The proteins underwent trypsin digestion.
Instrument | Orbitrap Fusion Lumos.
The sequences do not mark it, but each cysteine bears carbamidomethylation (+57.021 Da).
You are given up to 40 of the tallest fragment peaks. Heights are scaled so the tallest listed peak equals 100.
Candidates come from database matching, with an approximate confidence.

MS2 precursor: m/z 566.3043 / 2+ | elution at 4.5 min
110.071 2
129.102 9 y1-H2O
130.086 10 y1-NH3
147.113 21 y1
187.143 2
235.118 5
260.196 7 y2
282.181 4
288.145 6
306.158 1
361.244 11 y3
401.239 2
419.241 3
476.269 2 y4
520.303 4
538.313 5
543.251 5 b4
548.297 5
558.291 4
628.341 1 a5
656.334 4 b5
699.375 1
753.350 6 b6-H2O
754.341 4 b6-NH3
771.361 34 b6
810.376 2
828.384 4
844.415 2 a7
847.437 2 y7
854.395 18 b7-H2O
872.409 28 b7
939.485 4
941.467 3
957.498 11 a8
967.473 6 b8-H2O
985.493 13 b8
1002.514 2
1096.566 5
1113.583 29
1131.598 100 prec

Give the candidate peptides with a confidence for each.
QREEIDTLK, almost certain